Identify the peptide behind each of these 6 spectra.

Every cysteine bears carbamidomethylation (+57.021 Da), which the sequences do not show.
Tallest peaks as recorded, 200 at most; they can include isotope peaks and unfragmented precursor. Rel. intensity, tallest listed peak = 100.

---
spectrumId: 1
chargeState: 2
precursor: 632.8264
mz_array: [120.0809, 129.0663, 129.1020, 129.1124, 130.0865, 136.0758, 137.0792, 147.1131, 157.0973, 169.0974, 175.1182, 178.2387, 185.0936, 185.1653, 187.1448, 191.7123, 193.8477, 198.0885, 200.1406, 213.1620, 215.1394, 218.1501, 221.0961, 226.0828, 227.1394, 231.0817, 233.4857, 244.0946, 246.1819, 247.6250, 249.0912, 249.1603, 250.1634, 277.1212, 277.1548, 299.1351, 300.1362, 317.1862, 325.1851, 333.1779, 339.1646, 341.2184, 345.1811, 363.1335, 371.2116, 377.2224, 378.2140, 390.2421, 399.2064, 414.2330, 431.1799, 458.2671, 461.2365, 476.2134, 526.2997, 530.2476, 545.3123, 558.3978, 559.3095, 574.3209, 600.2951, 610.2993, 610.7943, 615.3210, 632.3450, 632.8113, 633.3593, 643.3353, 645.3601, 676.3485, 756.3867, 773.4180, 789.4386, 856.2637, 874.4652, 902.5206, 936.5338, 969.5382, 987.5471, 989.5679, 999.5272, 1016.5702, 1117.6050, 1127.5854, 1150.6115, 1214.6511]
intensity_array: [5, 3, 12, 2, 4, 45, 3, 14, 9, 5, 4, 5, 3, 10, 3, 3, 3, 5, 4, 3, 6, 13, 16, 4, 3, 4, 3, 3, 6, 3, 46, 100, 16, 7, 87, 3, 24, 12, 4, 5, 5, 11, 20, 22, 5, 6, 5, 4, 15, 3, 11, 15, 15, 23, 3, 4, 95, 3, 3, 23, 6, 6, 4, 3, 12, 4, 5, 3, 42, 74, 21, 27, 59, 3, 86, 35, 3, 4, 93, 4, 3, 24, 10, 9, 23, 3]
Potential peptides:
- M(ox)TNLIMPAMVK, probability 99%
Theoretical neutral mass: 1263.6389 Da; Precursor mass error: -0.5 ppm; Backbone bonds with an ion: 9 of 10; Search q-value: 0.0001; From protein: Very-long-chain 3-oxoacyl-CoA reductase (LOC113494127, A0A7E5VIC9); Organism: Trichoplusia ni; Residues the ladder does not order: P7-A8
Assigned peaks: y5 (545.3123) | y6 (676.3485) | y7 (789.4386) | b2 (249.0912) | y8 (902.5206) | y9 (1016.5702) | int. MPA (300.1362) | b4 (476.2134) | b3 (363.1335) | a2 (221.0961) | int. PAMV (399.2064) | y1 (147.1131) | y1-H2O (129.1020) | int. NLI (341.2184) | int. MPAM (431.1799) | y10 (1117.6050) | y3 (377.2224) | y2 (246.1819) | b2-H2O (231.0817) | y1-NH3 (130.0865) | b3-CH4SO (299.1351) | y10 2+ (559.3095) | b2-CH4SO (185.0936)

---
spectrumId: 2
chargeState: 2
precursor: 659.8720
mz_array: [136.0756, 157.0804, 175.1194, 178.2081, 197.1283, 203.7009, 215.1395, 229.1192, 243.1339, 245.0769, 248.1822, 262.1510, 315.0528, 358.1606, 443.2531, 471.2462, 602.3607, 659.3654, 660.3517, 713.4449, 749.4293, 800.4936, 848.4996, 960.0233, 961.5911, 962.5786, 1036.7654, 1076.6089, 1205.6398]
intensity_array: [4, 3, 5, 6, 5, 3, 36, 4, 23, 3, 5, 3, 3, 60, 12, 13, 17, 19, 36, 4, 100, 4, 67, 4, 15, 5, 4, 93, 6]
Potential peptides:
- LEDLVFNLLSR, probability 99%
Theoretical neutral mass: 1317.7293 Da; Precursor mass error: +0.1 ppm; Backbone bonds with an ion: 7 of 10; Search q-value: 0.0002; From protein: SFRICE_005615 (SFRICE_005615, A0A2H1VDH6); Organism: Spodoptera frugiperda; Residues the ladder does not order: L1-E2, N7-L9
Assigned peaks: y6 (749.4293) | y9 (1076.6089) | y7 (848.4996) | b3 (358.1606) | a2 (215.1395) | b2 (243.1339) | y5 (602.3607) | y8 (961.5911) | b4 (471.2462) | a4 (443.2531) | y1 (175.1194) | int. DL (229.1192) | int. ED (245.0769) | y2 (262.1510)

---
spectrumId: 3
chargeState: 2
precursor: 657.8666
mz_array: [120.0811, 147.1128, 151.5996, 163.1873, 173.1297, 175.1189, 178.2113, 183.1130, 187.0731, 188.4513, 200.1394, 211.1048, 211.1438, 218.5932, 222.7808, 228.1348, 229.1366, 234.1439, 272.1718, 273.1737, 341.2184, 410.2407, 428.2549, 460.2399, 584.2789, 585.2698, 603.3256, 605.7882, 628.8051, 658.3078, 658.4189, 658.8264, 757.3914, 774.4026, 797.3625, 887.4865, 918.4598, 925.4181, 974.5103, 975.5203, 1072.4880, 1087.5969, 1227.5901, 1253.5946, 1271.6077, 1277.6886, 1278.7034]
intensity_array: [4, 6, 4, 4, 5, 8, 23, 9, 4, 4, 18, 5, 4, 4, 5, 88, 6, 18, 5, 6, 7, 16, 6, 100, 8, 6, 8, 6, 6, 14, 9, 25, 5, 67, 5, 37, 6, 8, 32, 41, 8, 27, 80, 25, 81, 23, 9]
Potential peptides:
- LNLSISNLPESK, probability 99%
Theoretical neutral mass: 1313.7191 Da; Precursor mass error: -0.3 ppm; Backbone bonds with an ion: 7 of 11; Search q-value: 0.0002; From protein: Uncharacterized protein LOC113496067 (LOC113496067, A0A7E5VRR3); Organism: Trichoplusia ni; Residues the ladder does not order: L1-N2, S6-L8, P9-E10
Assigned peaks: y4 (460.2399) | b2 (228.1348) | y7 (774.4026) | y8 (887.4865) | y9 (974.5103) | y10 (1087.5969) | y2 (234.1439) | a2 (200.1394) | b4-H2O (410.2407) | b3 (341.2184) | b2 13C (229.1366) | b4 (428.2549) | y1 (147.1128) | b2-NH3 (211.1048) | int. LP (211.1438)

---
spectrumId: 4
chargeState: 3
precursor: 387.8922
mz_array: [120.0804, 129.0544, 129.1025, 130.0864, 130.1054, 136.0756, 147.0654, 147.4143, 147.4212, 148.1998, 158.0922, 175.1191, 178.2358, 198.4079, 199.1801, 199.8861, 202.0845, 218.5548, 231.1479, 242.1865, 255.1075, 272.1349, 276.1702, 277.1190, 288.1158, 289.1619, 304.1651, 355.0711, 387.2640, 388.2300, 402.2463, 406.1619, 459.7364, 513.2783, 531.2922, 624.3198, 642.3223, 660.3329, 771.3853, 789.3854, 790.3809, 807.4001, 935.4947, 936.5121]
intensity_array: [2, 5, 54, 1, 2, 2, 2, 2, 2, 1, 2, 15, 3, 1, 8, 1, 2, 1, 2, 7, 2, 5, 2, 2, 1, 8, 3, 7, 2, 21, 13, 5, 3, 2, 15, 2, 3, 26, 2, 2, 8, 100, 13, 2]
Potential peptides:
- LLKFEELNR, probability 99%
Theoretical neutral mass: 1160.6554 Da; Precursor mass error: -0.5 ppm; Backbone bonds with an ion: 7 of 8; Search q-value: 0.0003; Residues the ladder does not order: none
Assigned peaks: y6 (807.4001) | y5 (660.3329) | y4 (531.2922) | y1 (175.1191) | y3 (402.2463) | y7 (935.4947) | y2 (289.1619) | a2 (199.1801) | y6-NH3 (790.3809) | int. LK (242.1865) | y2-NH3 (272.1349) | int. FEE (406.1619) | y5-H2O (642.3223) | y7-NH3 2+ (459.7364) | immonium F (120.0804) | y4-H2O (513.2783) | y1-NH3 (158.0922) | y6-H2O (789.3854) | int. FE (277.1190) | int. KF (276.1702)

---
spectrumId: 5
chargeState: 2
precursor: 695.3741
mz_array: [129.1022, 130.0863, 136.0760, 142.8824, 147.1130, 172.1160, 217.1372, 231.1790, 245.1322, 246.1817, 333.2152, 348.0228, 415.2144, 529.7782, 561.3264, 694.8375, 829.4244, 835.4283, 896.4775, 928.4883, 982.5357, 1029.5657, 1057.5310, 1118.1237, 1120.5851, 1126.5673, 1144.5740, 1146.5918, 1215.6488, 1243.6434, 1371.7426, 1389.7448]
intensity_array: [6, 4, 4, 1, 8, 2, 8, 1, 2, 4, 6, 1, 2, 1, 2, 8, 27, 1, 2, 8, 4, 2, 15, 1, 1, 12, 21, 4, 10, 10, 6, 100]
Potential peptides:
- LRELMADVESVK, probability 90%
Theoretical neutral mass: 1388.7334 Da; Precursor mass error: +0.2 ppm; Backbone bonds with an ion: 5 of 11; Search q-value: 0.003; From protein: Programmed cell death 6-interacting protein (LOC113493341, A0A7E5VFQ6); Organism: Trichoplusia ni; Residues the ladder does not order: L1-D7
Assigned peaks: precursor (1389.7448) | b7 (829.4244) | b10 (1144.5740) | b9 (1057.5310) | b10-H2O (1126.5673) | b11 (1243.6434) | a11 (1215.6488) | y1 (147.1130) | int. LM-CO (217.1372) | b8 (928.4883) | y3 (333.2152) | y1-H2O (129.1022) | y1-NH3 (130.0863) | y2 (246.1817) | y5 (561.3264) | int. LM (245.1322) | b7 2+ (415.2144)

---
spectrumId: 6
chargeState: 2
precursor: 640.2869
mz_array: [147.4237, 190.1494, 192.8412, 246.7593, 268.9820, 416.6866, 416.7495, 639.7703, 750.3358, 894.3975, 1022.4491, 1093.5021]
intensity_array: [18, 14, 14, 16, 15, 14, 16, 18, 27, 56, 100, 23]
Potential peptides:
- WAGAGSSGSGTGER, probability 90%
Theoretical neutral mass: 1278.5589 Da; Precursor mass error: +0.3 ppm; Backbone bonds with an ion: 4 of 13; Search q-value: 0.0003; Residues the ladder does not order: G3-A4, G5-S6, S7-R14
Assigned peaks: y12 (1022.4491) | y10 (894.3975) | y8 (750.3358) | y13 (1093.5021)

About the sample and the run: The study covers Spodoptera frugiperda and Trichoplusia ni. The digesting enzyme was trypsin. These are deconvoluted peaks, so an ion of higher charge, the precursor included, can appear at its 1+ m/z.